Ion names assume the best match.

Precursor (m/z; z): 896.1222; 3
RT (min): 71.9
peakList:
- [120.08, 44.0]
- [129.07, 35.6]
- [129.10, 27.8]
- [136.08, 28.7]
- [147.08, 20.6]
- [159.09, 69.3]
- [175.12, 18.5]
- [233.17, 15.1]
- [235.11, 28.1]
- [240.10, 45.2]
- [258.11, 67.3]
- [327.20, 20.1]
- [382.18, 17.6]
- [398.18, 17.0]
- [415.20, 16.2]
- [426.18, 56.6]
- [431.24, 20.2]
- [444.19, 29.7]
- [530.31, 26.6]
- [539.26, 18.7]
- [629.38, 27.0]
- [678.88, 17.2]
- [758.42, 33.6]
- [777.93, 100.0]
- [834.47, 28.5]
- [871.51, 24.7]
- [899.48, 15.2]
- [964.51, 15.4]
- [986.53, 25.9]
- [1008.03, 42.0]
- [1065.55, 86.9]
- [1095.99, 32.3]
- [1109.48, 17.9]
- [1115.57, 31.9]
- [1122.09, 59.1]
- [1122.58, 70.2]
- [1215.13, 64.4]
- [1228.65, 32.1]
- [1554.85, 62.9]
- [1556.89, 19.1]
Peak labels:
y1	175.12
y3	431.24
y4	530.31
y5	629.38
y6	758.42
y7	871.51
y8	986.53
y9	1115.57
y10	1228.65
y11^2	678.88
y13	1554.85
y13^2	777.93
y14^2	834.47
y16^2	964.51
y17^2	1008.03
y18^2	1065.55
y19^2	1122.09
y20^2	1215.13
b2	258.11
b3	444.19
b2-H2O	240.10
b3-H2O	426.18
b4-H2O	539.26
int PTK	327.20
imm W	159.09
Best match: EQWLDSMEIPTKLEDLEVVQQR
Assignment confidence: 0.99
Modifications: none; Elemental formula: C117H188N30O40S; Calculated mass: 2685.3320 Da; Matched intensity: 72%; Bonds covered: 17 of 21; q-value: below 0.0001; Observed mass: 2685.345 Da; Residues whose order the peaks leave open: E1-Q2, M7-E8, P10-T11

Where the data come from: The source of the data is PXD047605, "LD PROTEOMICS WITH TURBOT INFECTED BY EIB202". The sample derives from Scophthalmus maximus. Conditions of this sample: material: liver lipid droplets; time: 48 hours post-injection; treatment: PBS injection (control). The enzyme used for digestion was trypsin. For these measurements the instrument was Q Exactive HF and fragmentation was done by HCD.